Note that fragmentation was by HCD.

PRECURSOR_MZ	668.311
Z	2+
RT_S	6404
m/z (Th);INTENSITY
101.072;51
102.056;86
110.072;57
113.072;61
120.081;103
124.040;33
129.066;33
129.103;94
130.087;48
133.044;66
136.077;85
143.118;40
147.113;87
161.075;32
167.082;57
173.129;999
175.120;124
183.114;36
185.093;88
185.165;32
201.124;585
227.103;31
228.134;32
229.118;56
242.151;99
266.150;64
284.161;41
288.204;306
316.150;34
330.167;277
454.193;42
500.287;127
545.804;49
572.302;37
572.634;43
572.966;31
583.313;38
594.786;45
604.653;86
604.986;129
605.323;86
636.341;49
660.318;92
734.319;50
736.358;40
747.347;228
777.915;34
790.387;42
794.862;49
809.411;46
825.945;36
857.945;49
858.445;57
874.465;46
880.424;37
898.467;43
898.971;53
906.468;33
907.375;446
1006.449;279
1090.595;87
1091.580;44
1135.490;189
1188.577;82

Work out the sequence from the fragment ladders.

Precursor (2+) at m/z 668.311: neutral mass 1334.607 Da.

Series: y; read from: C-terminus; start: water plus a proton (19.018):
y1 175.120: +156.102 = R
y2 288.204: +113.084 = L/I
y4 500.287: +212.083 = a gap (could be D + P, in either order)
y5 660.318: +160.031 = C(+57.02)
y6 747.347: +87.029 = S
y7 907.375: +160.028 = C(+57.02)
y8 1006.449: +99.074 = V
y9 1135.490: +129.041 = E
Between the last y ion and the whole peptide (MH+): 200.12 = a gap (could be L/I + S, or T + V, in either order)

Stepping through the b ions from the N-terminus, beginning from a proton (1.007):
b2 201.124: +200.117 = a gap (could be L/I + S, or T + V, in either order)
b3 330.167: +129.043 = E

From these steps alone: [gap 200.117]EVC[+57.0215]SC[+57.0215][gap 212.083]LR. Each L may be isoleucine.

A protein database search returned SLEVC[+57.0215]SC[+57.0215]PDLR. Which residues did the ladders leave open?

SL accounts for the 200.117 gap (calc. 200.116).
PD accounts for the 212.083 gap (calc. 212.080).
The peptide's calculated mass is 1334.596 Da.

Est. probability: 0.99
Assignments: Imm-E (102.056); Imm-C(cam) (133.044); a2+ (173.129); y1+ (175.120); b2-H2O+ (183.114); b2+ (201.124); EV internal (229.118); y2+ (288.204); b3+ (330.167); y7++ (454.193); y4+ (500.287); y5+ (660.318); y6+ (747.347); y7+ (907.375); y8+ (1006.449); y9+ (1135.490)